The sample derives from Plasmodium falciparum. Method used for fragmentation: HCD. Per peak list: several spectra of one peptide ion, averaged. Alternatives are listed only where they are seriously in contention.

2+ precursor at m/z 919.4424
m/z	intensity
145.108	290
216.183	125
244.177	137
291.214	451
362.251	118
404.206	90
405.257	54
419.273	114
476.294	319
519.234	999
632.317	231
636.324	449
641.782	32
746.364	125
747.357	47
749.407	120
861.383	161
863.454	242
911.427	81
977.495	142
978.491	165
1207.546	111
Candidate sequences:
1) [iTRAQ4plex]-VC[Carbamidomethyl]DINDNNIC[Carbamidomethyl]GGAK[iTRAQ4plex], 99%
Mods: an iTRAQ 4-plex tag on the N-terminus, carbamidomethylation on C2, carbamidomethylation on C10 and an iTRAQ 4-plex tag on K14
Molecular formula: C68[13C]6H124N22[15N]2O26S2
Explained intensity: 94%
Residues whose order the peaks leave open: none
Fragment assignments: 145.108 (intact tag); 216.183 (a1); 244.177 (b1); 291.214 (y1); 362.251 (y2); 404.206 (b2); 419.273 (y3); 476.294 (y4); 519.234 (b3); 632.317 (b4); 636.324 (y5); 746.364 (b5); 747.357 (b5 iso1); 749.407 (y6); 861.383 (b6); 863.454 (y7); 977.495 (y8); 978.491 (y8 iso1)